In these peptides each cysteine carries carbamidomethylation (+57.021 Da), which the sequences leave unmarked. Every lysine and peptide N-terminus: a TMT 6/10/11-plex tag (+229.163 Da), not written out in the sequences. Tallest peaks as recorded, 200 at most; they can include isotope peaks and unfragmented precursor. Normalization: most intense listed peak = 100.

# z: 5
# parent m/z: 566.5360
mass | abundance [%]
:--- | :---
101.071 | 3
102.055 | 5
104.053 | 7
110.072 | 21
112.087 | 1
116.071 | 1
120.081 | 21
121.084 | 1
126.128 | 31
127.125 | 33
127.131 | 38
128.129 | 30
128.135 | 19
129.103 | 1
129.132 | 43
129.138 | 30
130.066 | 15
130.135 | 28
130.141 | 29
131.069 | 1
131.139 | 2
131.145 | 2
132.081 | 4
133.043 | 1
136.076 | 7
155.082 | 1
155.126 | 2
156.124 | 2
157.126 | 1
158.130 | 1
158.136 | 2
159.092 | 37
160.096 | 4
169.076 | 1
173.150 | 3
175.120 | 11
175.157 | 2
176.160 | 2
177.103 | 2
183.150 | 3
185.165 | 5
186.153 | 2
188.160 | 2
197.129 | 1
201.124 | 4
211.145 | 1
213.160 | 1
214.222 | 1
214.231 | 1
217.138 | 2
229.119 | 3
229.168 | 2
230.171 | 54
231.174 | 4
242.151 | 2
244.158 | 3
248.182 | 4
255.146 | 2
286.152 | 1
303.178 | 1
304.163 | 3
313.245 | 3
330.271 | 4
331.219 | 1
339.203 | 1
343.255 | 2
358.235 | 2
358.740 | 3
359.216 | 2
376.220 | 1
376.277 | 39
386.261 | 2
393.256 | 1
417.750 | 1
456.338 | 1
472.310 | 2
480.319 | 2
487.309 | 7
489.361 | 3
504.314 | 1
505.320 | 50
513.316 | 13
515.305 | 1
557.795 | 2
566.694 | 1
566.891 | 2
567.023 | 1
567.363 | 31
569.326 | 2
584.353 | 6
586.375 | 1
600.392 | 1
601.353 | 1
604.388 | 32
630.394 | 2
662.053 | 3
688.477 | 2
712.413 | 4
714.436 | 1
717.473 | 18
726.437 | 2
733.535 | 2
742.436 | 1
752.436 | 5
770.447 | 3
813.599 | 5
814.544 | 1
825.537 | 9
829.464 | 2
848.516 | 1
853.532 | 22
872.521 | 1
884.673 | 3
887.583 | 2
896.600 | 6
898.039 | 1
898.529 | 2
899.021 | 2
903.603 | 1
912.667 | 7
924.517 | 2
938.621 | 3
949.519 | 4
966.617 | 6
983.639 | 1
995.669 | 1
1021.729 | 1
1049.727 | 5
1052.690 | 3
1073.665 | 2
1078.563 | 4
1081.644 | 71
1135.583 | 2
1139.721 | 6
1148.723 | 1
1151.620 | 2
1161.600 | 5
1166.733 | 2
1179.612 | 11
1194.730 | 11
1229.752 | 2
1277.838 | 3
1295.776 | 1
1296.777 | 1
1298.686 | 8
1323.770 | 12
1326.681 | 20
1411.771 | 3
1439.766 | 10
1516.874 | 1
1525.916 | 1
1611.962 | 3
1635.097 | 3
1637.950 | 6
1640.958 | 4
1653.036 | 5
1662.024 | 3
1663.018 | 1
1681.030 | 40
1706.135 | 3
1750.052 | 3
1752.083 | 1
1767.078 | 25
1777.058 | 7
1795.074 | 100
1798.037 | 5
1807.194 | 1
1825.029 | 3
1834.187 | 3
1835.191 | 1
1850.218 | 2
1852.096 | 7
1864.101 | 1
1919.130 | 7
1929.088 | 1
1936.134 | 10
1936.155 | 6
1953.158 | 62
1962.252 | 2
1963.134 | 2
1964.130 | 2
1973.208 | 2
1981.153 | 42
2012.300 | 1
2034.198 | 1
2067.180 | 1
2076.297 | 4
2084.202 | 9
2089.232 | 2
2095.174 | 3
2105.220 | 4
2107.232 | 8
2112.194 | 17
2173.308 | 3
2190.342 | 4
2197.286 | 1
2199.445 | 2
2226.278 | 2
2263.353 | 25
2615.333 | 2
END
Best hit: EKHLDLEKNWMLVEK
How sure: firm, 99%
Lower-ranked matches: none
Bond coverage: 14 of 14
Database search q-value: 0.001
Protein match: Adenosine kinase (ADK, P55263)
Protein positions: 164-178
Organism: Homo sapiens
Annotated peaks:
mz,ion
1795.07,b9
1081.64,b5
1953.16,a10
230.17,tag ion
505.32,y2
129.13,tag reporter
1981.15,b10
1681.03,b8
376.28,y1
127.13,tag reporter
159.09,imm. W
127.13,tag reporter
604.39,y3
126.13,tag reporter
128.13,tag reporter
129.14,tag reporter
130.14,tag reporter
130.14,tag reporter
1767.08,a9
853.53,b3
110.07,imm. H
128.14,tag reporter
717.47,y4
2112.19,b11
1323.77,b7
1194.73,b6
2084.20,a11
825.54,a3
487.31,y2-18
1777.06,b9-18
104.05,imm. M
966.62,b4
185.17,LV-28 internal
1653.04,a8
102.06,imm. E
201.12,LD-28 internal
231.17,tag ion 13C
160.10,imm. W 13C
244.16,y2-18^2
358.74,b2^2
229.12,LD internal
2095.17,b11-17
938.62,a4
1964.13,b10-18 13C
359.22,b1
472.31,KN internal
1963.13,b10-18
688.48,a2
131.14,tag reporter
1166.73,a6
131.15,tag reporter
898.04,b9^2
848.52,y5
331.22,a1
586.38,y3-18
714.44,LEKN internal
601.35,EKN internal
1296.78,a7 13C
600.39,LEK internal
742.44,b12^3
213.16,LV internal
1295.78,a7

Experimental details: Sample organism: Homo sapiens. Sample conditions: strain: iPSC line with NKX2-1 GFP and SFTPC tdTomato reporters; material: iPSC-derived alveolar epithelial type 2 cells; genotype: doxycycline-inducible KRAS G12D in AAVS1; extract: whole proteome; tmt mix: doxycycline vs vehicle. The protein sample was treated with trypsin for digestion. Acquisition was done on Q Exactive HF-X. Peaks come from MaxQuant's processed lists, in which most multiply charged fragments are given as 1+.